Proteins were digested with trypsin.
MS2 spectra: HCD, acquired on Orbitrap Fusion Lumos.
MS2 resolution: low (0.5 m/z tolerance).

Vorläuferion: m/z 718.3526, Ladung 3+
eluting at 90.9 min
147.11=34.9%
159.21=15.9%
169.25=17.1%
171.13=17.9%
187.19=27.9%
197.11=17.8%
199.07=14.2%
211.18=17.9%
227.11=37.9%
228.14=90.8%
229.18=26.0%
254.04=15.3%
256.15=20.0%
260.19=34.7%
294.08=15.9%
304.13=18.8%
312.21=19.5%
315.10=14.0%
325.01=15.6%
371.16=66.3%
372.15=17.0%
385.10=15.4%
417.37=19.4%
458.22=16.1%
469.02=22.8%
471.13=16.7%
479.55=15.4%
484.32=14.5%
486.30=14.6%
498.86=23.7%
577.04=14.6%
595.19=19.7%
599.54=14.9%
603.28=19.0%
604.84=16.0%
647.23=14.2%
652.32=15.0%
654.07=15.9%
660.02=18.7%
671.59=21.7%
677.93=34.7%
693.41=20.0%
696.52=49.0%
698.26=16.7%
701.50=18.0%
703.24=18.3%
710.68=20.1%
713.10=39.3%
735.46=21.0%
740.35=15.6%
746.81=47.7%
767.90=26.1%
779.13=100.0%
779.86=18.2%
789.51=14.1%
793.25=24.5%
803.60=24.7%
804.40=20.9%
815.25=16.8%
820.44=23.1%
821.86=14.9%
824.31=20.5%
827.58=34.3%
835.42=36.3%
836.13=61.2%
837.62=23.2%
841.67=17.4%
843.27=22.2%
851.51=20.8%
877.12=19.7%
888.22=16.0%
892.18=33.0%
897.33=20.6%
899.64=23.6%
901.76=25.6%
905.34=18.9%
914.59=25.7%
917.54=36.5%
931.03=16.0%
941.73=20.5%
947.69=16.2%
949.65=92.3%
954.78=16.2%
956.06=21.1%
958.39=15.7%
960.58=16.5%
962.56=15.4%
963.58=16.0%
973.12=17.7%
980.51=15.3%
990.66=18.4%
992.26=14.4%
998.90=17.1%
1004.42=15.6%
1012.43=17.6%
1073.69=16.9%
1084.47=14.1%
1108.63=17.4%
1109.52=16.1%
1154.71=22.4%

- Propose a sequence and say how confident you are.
  [+42.0106]-NVDLLSDM[+15.9949]VQEHDEPILK
Assignment confidence: 0.90

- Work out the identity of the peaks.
  y1	147.11
a2	228.14
b2	256.15
y2	260.19
b3	371.16
b3 isotope	372.15
b4	484.32
y5	599.54
y11++	677.93
y12++	735.46
y13++	779.13
y14++	835.42
y7	851.51
y15++	892.18
b16++	947.69
y16++	949.65
y8	980.51
y17++	998.90
y9	1108.63

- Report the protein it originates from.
  Nucleosome assembly protein 1-like 1 (NAP1L1, P55209, Homo sapiens), residues 177 to 194; it is shared, with other genes numbering 1.

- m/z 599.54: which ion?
  You are looking at y5 at m/z 599.54, which corresponds to the last 5 residues (EPILK), charge 1+.

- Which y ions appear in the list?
  y1, y2, y5, y7, y8, y9, y11, y12, y13, y14, y15, y16 and y17.